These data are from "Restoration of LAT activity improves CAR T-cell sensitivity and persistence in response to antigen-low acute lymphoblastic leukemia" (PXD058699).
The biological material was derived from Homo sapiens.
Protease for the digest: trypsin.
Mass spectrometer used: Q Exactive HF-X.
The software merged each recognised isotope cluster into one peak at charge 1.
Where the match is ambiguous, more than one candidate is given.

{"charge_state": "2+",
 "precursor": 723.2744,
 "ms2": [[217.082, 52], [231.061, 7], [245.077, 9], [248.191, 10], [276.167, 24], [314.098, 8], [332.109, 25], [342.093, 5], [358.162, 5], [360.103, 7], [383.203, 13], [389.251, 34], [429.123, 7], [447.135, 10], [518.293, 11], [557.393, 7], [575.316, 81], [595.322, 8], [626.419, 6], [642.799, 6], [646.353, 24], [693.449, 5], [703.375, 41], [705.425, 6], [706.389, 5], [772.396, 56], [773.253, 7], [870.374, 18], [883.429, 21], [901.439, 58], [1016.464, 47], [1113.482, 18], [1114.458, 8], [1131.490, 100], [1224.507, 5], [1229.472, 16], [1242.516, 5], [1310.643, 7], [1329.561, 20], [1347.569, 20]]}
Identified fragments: y2 276.167, y3 389.251, y4 518.293, y5 575.316, y6 646.353, y7 703.375, y8 870.374, y11 1229.472, b2 217.082, b3 332.109, b4 447.135, y8-98 772.396, y9-98 901.439, y10-98 1016.464, y11-98 1131.490, b3-18 314.098, b4-18 429.123, b8-98 773.253, internal DD 231.061, internal ED 245.077, internal EDD-18 342.093, internal EDD 360.103
Sequences that fit:
1) SEDDES[Phospho]GAGELTR: secure
Mods: phosphorylation on S6; Precursor error: -0.9 ppm; Bond coverage: 10 of 12; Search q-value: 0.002; Protein's organism: Homo sapiens; Measured neutral mass: 1444.534 Da; Order not fixed by the main ion series: S1-E2, T12-R13